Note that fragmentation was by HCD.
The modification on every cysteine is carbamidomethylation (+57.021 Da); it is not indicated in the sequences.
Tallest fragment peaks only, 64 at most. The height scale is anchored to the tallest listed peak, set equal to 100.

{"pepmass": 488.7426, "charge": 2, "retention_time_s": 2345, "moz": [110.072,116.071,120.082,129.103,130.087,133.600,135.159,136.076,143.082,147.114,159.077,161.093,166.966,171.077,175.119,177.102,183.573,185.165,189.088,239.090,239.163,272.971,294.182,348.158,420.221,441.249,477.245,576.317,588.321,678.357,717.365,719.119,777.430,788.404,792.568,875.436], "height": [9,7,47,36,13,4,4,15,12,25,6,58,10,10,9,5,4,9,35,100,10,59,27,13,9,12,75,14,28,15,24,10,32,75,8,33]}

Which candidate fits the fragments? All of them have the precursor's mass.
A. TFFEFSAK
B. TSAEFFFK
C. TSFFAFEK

Option B. Matched b and y ion counts: 2 for A, 8 for B and 4 for C.

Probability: 99%
Ions assigned:
m/z 147.11: y1
m/z 294.18: y2
m/z 441.25: y3
m/z 588.32: y4
m/z 717.37: y5
m/z 788.40: y6
m/z 875.44: y7
m/z 189.09: b2
m/z 129.10: y1-18
m/z 130.09: y1-17
m/z 171.08: b2-18
m/z 161.09: a2
m/z 159.08: internal-SA
m/z 348.16: internal-AEF
m/z 120.08: F immonium